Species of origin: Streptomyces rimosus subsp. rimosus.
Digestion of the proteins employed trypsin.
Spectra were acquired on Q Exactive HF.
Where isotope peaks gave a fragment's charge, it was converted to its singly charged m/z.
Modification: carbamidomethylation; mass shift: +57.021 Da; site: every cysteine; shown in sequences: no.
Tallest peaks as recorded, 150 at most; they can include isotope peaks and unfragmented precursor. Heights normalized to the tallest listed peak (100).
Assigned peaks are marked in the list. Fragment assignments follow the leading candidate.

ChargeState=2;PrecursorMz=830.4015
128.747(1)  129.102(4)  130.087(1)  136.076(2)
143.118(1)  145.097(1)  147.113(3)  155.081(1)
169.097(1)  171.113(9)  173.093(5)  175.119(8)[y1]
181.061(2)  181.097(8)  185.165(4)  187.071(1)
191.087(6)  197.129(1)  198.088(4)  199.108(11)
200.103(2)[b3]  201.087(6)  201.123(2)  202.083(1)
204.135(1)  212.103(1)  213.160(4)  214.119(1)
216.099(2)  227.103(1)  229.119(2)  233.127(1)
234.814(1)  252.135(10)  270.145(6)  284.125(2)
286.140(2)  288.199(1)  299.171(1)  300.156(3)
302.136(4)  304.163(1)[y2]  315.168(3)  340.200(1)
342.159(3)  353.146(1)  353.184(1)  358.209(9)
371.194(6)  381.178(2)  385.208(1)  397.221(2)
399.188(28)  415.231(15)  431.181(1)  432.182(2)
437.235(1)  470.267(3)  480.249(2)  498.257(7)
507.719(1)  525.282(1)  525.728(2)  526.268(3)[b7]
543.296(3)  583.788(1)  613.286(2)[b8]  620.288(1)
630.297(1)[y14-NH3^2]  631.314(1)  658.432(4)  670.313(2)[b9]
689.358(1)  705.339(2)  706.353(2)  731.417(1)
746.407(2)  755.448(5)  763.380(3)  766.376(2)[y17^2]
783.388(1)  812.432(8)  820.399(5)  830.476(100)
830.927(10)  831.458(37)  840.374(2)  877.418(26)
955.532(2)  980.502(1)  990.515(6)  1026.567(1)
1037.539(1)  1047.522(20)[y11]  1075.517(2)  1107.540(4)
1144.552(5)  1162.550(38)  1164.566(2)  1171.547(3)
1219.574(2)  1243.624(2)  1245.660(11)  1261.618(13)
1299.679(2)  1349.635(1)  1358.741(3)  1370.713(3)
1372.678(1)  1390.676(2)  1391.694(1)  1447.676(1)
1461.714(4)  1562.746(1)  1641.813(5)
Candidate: GAAPSAASGGDVGSLASER
Probability correct: 90%
Modifications: none | Error: +1.5 ppm | Bonds covered: 7 of 18 | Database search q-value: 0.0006 | Source protein: CHAT domain protein (SRIMR7_38325, A0ABY3ZCM0) | Order taken from the database: G1-A2, P4-A7, G10-S17